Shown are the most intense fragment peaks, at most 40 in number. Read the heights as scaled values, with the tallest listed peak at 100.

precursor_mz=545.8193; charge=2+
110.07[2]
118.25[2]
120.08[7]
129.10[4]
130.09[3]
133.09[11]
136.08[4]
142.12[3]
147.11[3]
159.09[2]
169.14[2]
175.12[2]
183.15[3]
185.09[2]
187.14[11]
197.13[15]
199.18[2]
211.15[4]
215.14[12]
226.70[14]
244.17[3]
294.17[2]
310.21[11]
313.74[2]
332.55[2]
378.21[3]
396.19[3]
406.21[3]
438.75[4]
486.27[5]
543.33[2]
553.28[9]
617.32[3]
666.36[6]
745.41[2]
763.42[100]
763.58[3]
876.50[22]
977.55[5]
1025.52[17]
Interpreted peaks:
y1+	147.11
y4+	406.21
y5+	553.28
y6+	666.36
y7+	763.42
y8+	876.50
y8++	438.75
y9+	977.55
b2+	215.14
y1-H2O+	129.10
y1-NH3+	130.09
b2-H2O+	197.13
b3-H2O+	310.21
a2+	187.14
int. LP-CO	183.15
int. LP	211.15
int. PLFGA	486.27
int. PLFGAM	617.32
immonium F	120.08
Proposed sequence: LTLPLFGAMK [99%]
Modified residues: none | Chemical formula: C52H87N11O12S | Calculated monoisotopic mass: 1089.6256 Da | Intensity explained: 74% | Bond coverage: 7 of 9 | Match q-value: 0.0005 | Protein match: Kanadaptin (SLC4A1AP, Q9BWU0) | Organism: Homo sapiens | Neutral mass: 1089.624 Da | Residues the ladder does not order: G7-M9

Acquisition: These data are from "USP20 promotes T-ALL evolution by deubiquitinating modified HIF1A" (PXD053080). The origin of the sample is Homo sapiens. Sample details: material: cell lysate immunoprecipitate; genotype: USP20-Flag overexpression; treatment: control IgG pull-down. Digestion: trypsin. Spectra were acquired on Orbitrap Exploris 480. The software merged each recognised isotope cluster into one peak at charge 1.